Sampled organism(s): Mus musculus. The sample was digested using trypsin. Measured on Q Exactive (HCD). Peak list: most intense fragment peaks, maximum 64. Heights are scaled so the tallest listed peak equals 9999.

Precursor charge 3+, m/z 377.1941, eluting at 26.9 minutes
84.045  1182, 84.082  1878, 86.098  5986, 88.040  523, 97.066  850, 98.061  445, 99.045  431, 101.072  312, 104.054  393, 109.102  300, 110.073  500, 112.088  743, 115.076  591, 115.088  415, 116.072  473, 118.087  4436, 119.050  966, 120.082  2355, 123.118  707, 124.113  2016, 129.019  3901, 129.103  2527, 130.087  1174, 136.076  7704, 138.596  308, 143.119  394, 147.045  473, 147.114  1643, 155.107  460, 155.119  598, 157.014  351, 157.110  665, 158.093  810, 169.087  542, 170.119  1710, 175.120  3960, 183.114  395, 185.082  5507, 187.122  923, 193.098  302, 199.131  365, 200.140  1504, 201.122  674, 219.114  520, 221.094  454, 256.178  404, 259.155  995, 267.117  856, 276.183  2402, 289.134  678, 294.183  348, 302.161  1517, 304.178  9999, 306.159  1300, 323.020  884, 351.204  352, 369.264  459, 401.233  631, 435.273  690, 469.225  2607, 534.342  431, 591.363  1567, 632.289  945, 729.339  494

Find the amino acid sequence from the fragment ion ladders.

The precursor ion (m/z 377.1941, charge 3+) has a neutral mass of 1128.560 Da.

From the C-terminus, the y series, with water plus one proton (19.018) as its origin:
y1 175.120: +156.102 = R
y2 306.159: +131.039 = M
y3 469.225: +163.066 = Y
y4 632.289: +163.064 = Y
y5 729.339: +97.050 = P
Delta mass, final y ion to intact peptide (MH+): 400.23 = an open gap

The b series is read from the N-terminus and starts from a proton (1.007):
b2 304.178: +303.171 = a gap that fits F + R (order open)
b3 401.233: +97.055 = P

Combined: (303.171 Da)PPYYMR. These steps give only the mass of each gap.

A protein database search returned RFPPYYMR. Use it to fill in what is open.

RF accounts for the 303.171 gap (calc. 303.170).
Whole peptide: calculated 1128.554 Da, measured 1128.560.

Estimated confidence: 0.99
Matched peaks:
m/z 304.178: b2
m/z 136.076: immonium Y
m/z 175.120: y1
m/z 469.225: y3
m/z 276.183: a2
m/z 120.082: immonium F
m/z 306.159: y2
m/z 632.289: y4
m/z 158.093: y1-NH3
m/z 112.088: immonium R-NH3
m/z 289.134: y2-NH3
m/z 201.122: b3++
m/z 157.110: y1-H2O
m/z 401.233: b3
m/z 729.339: y5
m/z 104.054: immonium M